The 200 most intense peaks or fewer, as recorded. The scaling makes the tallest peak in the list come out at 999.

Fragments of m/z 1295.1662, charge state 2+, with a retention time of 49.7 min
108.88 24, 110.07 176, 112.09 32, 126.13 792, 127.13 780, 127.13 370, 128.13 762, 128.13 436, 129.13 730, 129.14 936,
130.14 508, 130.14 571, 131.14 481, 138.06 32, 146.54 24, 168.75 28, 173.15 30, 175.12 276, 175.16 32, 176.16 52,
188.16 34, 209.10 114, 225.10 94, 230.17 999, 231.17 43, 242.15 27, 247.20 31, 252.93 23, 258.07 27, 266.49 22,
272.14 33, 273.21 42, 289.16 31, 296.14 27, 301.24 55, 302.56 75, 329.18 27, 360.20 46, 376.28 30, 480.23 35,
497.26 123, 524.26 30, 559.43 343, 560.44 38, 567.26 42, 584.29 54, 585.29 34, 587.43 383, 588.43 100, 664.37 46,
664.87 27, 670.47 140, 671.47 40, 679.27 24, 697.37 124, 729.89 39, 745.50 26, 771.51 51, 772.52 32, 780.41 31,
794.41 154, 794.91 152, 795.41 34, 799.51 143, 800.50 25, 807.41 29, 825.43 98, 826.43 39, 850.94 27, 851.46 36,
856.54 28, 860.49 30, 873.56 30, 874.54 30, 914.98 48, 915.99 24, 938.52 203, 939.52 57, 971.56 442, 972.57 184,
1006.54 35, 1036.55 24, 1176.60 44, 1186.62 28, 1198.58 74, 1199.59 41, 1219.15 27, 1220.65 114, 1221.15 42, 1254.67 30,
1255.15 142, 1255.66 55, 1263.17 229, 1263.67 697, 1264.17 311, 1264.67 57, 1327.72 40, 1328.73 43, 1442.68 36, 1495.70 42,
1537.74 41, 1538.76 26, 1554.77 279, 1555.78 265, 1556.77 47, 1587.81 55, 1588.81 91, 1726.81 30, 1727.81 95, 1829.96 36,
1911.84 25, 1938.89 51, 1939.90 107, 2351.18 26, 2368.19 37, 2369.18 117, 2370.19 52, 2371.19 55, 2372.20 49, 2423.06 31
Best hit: [+229.1629]-K[+229.1629]M[+15.9949]EGDLNEMEIQLSHANR (99%)
Modifications: a TMT 6/10/11-plex tag on the N-terminus, a TMT 6/10/11-plex tag on K1 and oxidation on M2
Elemental formula: C102[13C]8H183N29[15N]2O36S2
Theoretical neutral mass: 2588.3093 Da
Explained intensity: 74%
Backbone bonds with an ion: 11 of 17
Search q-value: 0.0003
Order taken from the database: M2-E3, G4-D5, L6-E10
Peak annotations:
m/z 175.12: y1
m/z 289.16: y2
m/z 360.20: y3
m/z 497.26: y4
m/z 584.29: y5
m/z 697.37: y6
m/z 825.43: y7
m/z 938.52: y8
m/z 1554.77: y13
m/z 1726.81: y15
m/z 587.43: b1
m/z 272.14: y2-NH3
m/z 480.23: y4-NH3
m/z 567.26: y5-NH3
m/z 1537.74: y13-NH3
m/z 1938.89: y17-CH4SO
m/z 670.47: b2-CH4SO
m/z 799.51: b3-CH4SO
m/z 856.54: b4-CH4SO
m/z 971.56: b5-CH4SO
m/z 1327.72: b8-CH4SO
m/z 1587.81: b10-CH4SO
m/z 559.43: a1
m/z 1263.17: prec-CH4SO²⁺
m/z 296.14: internal SHA
m/z 110.07: imm(H)
m/z 112.09: imm(R-NH3)
m/z 230.17: intact tag
m/z 126.13: reporter ion
m/z 127.13: reporter ion
m/z 127.13: reporter ion
m/z 128.13: reporter ion
m/z 128.13: reporter ion
m/z 129.13: reporter ion
m/z 129.14: reporter ion
m/z 130.14: reporter ion
m/z 130.14: reporter ion
m/z 131.14: reporter ion
m/z 231.17: intact tag 13C
m/z 560.44: a1 13C
m/z 585.29: y5 13C
m/z 588.43: b1 13C
m/z 671.47: b2-CH4SO 13C
m/z 826.43: y7 13C
m/z 939.52: y8 13C
m/z 972.57: b5-CH4SO 13C
m/z 1328.73: b8-CH4SO 13C
m/z 1555.78: y13 13C
m/z 1556.77: y13 13C2
m/z 1588.81: b10-CH4SO 13C
m/z 1939.90: y17-CH4SO 13C

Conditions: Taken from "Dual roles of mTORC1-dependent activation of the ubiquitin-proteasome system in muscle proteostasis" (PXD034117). Source organism: Mus musculus. Experimental condition: material: skeletal muscle. Protease for the digest: trypsin. Instrument of acquisition: Q Exactive HF.